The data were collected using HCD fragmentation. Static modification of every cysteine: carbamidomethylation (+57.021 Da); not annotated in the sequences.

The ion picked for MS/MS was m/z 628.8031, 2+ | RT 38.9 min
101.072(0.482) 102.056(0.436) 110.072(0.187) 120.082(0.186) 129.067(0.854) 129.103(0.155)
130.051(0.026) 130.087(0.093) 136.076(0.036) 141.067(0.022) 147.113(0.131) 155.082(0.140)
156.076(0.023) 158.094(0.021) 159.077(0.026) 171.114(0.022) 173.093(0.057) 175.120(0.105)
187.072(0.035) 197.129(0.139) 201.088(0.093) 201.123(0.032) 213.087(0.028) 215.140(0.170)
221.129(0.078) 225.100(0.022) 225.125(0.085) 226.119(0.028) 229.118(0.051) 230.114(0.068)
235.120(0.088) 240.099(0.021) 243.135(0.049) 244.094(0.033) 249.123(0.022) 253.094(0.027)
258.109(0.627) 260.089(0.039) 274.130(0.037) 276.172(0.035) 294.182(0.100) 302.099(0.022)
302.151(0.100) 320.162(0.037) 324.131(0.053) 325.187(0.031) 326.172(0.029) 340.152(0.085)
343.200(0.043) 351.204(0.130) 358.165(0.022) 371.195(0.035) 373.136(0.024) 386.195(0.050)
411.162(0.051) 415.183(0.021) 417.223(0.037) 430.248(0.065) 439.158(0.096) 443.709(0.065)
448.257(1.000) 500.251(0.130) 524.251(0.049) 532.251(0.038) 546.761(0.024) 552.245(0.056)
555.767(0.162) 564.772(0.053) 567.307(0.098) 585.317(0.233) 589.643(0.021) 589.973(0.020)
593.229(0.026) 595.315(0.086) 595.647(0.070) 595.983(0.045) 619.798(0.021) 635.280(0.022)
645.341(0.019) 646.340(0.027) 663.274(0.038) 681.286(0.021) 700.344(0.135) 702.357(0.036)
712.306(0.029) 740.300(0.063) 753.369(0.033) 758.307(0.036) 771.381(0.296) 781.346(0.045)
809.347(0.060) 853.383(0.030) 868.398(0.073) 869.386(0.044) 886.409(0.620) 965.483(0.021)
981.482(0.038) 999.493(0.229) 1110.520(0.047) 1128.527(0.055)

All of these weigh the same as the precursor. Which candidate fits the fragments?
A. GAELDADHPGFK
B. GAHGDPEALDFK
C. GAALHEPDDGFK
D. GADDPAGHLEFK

A

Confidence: 99%
Peak identities:
147.11	y(1)
294.18	y(2)
351.20	y(3)
448.26	y(4)
585.32	y(5)
700.34	y(6)
771.38	y(7)
386.20	y(7)++
886.41	y(8)
443.71	y(8)++
999.49	y(9)
500.25	y(9)++
1128.53	y(10)
564.77	y(10)++
129.07	b(2)
258.11	b(3)
371.20	b(4)
809.35	b(8)
129.10	y(1)-H2O
130.09	y(1)-NH3
276.17	y(2)-H2O
430.25	y(4)-H2O
753.37	y(7)-H2O
868.40	y(8)-H2O
869.39	y(8)-NH3
981.48	y(9)-H2O
1110.52	y(10)-H2O
555.77	y(10)-H2O++
240.10	b(3)-H2O
101.07	a(2)
230.11	a(3)
343.20	a(4)
781.35	a(8)
619.80	parent-H2O++
155.08	PG internal
159.08	DA-CO internal
173.09	AE-CO internal
187.07	DA internal
201.09	AE internal
201.12	LD-CO internal
215.14	EL-CO internal
225.10	DH-CO internal
225.13	EL-H2O internal
229.12	LD internal
235.12	HP internal
243.14	EL internal
253.09	DH internal
302.10	DAD internal
302.15	PGF internal
324.13	ADH internal
340.15	ELD-H2O internal
358.17	ELD internal
415.18	LDAD internal
439.16	DADH internal
102.06	immonium E
110.07	immonium H
120.08	immonium F